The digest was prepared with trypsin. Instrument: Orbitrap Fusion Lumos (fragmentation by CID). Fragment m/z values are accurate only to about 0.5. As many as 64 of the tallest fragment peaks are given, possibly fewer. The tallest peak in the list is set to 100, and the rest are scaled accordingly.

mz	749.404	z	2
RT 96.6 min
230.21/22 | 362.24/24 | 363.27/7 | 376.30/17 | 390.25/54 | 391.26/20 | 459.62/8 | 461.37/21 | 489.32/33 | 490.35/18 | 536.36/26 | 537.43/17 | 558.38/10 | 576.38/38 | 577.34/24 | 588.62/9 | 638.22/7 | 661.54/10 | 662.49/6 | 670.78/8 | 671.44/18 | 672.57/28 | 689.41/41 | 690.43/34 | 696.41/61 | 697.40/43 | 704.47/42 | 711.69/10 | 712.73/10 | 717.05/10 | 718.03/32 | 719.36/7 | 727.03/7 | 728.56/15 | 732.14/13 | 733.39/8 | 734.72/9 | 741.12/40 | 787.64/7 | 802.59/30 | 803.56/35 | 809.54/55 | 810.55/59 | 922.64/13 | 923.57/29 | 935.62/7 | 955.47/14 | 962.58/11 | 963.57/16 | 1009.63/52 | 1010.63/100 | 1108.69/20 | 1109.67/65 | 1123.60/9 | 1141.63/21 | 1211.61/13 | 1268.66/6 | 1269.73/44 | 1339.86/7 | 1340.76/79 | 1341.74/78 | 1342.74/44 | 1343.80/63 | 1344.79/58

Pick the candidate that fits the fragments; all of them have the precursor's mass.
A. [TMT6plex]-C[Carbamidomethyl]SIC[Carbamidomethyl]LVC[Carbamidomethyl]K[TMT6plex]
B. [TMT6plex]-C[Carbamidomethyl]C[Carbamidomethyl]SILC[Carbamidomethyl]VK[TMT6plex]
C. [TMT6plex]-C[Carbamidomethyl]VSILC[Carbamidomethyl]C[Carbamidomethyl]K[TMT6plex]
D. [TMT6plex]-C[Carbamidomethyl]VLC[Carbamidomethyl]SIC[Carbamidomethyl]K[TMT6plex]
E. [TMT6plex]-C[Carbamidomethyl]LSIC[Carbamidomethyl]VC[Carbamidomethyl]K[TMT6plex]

Choice C ([TMT6plex]-C[Carbamidomethyl]VSILC[Carbamidomethyl]C[Carbamidomethyl]K[TMT6plex]).

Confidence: 99%
Labelled peaks:
362.24 → a1
376.30 → y1
390.25 → b1
391.26 → b1 13C
461.37 → a2
489.32 → b2
536.36 → y2
558.38 → b3-H2O
576.38 → b3
671.44 → b4-H2O
689.41 → b4
696.41 → y3
802.59 → b5
809.54 → y4
922.64 → y5
962.58 → b6
1009.63 → y6
1108.69 → y7